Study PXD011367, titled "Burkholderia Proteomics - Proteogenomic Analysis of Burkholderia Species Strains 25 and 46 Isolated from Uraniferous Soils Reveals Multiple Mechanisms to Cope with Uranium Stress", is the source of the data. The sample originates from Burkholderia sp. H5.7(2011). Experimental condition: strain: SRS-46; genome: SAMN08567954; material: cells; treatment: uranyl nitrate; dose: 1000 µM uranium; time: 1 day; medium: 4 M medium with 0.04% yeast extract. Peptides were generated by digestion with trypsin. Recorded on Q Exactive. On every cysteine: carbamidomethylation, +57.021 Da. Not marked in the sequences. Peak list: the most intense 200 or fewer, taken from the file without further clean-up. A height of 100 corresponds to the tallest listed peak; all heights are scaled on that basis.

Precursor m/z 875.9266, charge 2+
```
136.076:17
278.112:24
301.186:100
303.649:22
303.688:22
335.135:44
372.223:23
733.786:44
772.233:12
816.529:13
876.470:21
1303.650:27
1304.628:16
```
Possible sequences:
1) YNGISAM[Oxidation]EIQGQAAPGK 90%
Elemental formula: C74H119N21O26S; Error: +1.7 ppm; Bond coverage: 5 of 16; Measured neutral mass: 1749.839 Da; Order not shown by the fragments: Y1-N2, S5-A13, P15-K17
Marked peaks: 301.19 (y3); 372.22 (y4); 1303.65 (y13); 278.11 (b2); 335.14 (b3); 136.08 (imm. Y)